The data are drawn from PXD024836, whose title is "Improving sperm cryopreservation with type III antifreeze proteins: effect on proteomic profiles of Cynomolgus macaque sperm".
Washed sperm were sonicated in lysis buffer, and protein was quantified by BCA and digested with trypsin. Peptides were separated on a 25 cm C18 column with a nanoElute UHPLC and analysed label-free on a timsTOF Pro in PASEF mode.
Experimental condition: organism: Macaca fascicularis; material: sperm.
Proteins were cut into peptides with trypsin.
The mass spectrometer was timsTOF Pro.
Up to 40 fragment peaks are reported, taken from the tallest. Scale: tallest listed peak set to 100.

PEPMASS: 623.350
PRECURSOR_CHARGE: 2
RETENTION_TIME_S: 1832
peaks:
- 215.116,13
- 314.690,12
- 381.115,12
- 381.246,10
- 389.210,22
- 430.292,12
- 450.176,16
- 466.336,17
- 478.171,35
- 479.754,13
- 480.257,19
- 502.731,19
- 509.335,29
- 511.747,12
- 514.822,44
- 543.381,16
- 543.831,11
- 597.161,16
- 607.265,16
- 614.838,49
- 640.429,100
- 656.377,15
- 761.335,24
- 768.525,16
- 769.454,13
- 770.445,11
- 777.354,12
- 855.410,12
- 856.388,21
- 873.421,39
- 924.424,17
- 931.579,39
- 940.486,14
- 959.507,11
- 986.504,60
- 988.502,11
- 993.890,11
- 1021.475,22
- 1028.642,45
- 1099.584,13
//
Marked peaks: 381.246: int(PLGI); 450.176: a4; 478.171: b4; 514.822: y9²⁺; 543.381: y5; 614.838: parent-NH3²⁺; 640.429: y6; 768.525: y7; 855.410: b8-H2O; 856.388: b8-NH3; 873.421: b8; 931.579: y8; 986.504: b9; 1028.642: y9; 1099.584: b10
Hits: {"C[+57.0215]GPYKPLGILK": "99%"}
Chemical formula: C58H96N14O14S
Intensity explained: 57%
Bonds covered: 8 of 10
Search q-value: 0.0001
Neutral mass: 1244.685 Da